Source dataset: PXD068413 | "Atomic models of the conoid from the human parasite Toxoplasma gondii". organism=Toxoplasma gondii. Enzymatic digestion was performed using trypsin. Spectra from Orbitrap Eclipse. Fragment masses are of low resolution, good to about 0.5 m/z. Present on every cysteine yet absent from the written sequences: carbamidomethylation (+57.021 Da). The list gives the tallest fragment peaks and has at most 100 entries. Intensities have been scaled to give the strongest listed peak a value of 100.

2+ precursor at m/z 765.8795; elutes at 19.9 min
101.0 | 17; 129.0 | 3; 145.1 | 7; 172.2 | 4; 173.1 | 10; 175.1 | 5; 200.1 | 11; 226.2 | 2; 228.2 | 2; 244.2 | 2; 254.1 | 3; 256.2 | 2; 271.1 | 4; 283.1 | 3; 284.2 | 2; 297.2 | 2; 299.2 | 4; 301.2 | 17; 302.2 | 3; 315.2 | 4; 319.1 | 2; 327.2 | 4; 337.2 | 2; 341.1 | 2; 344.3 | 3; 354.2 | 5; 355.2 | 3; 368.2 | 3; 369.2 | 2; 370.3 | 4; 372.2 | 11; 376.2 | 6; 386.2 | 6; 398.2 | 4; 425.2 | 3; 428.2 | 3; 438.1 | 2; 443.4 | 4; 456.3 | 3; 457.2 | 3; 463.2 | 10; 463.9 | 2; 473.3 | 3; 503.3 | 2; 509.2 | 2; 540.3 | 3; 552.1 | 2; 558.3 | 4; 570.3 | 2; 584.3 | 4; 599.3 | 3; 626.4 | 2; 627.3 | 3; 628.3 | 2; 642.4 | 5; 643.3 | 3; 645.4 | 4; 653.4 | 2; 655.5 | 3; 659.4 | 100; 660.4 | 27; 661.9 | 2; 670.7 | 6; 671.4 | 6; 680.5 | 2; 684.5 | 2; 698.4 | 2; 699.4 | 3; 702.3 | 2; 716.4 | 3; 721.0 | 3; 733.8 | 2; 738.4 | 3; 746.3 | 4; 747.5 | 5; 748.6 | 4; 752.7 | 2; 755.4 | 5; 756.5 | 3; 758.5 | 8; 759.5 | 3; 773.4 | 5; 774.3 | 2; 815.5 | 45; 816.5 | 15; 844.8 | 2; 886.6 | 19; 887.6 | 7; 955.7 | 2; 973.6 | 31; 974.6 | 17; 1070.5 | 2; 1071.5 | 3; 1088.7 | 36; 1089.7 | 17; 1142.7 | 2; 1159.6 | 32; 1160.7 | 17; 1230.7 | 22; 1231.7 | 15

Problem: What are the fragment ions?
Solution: y4 at 376.2 | y5 at 463.2 | y7 at 659.4 | y8 at 758.5 | y9 at 815.5 | y10 at 886.6 | y11 at 973.6 | y12 at 1088.7 | y13 at 1159.6 | y14 at 1230.7 | b2 at 173.1 | b3 at 301.2 | b4 at 372.2 | b5 at 443.4 | b6 at 558.3 | b7 at 645.4 | b8 at 716.4 | b9 at 773.4 | y7-NH3 at 642.4 | y11-H2O at 955.7 | y12-H2O at 1070.5 | y13-NH3 at 1142.7 | b3-H2O at 283.1 | b4-H2O at 354.2 | b5-H2O at 425.2 | b6-H2O at 540.3 | b7-H2O at 627.3 | b8-H2O at 698.4 | b8-NH3 at 699.4 | b9-H2O at 755.4 | a2 at 145.1 | a4 at 344.3 | y7 iso1 at 660.4 | b9-H2O iso1 at 756.5 | y8 iso1 at 759.5 | b9 iso1 at 774.3 | y9 iso1 at 816.5 | y10 iso1 at 887.6 | y11 iso1 at 974.6 | y12 iso1 at 1089.7 | y13 iso1 at 1160.7 | y14 iso1 at 1231.7

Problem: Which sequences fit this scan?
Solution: TAQAADSAGVPVSGSGR (confident)

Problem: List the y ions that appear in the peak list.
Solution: y4, y5, y7, y8, y9, y10, y11, y12, y13 and y14.

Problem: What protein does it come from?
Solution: Uncharacterized protein (TGRH88_072560, A0A7J6K4M9), residues 872 to 888.

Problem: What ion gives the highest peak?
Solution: At m/z 659.4 the ion is y7, which denotes the last 7 residues (PVSGSGR), charge 1+.